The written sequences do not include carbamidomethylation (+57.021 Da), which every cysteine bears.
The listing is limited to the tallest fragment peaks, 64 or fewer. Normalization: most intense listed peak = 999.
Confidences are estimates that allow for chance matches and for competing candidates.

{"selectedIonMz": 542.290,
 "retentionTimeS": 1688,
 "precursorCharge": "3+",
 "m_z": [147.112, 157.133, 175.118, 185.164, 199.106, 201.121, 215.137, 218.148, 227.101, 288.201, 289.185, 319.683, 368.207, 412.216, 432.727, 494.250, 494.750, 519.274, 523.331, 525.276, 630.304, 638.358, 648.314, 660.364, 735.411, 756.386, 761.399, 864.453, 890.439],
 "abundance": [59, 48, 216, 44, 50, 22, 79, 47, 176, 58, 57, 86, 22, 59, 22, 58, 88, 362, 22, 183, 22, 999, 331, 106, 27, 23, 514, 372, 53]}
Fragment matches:
ion	m/z
y1	175.118
int PE-CO	199.106
int PE	227.101
y2	288.201
b6++	319.683
b7++	368.207
b8++	432.727
y8++	494.250
b6	638.358
y5	648.314
b7	735.411
y6	761.399
b8	864.453
y7	890.439
ID: DRPVAVPELCAQ[+0.9840]LR
Est. probability: 0.85
Modifications: deamidation on Q12; Calculated mass: 1623.8403 Da; Backbone bonds with an ion: 6 of 13; Precursor neutral mass: 1623.848 Da; Stretches of unproven order: D1-V6, C10-Q12

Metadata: Cleaved with trypsin. Data acquired on Q Exactive HF.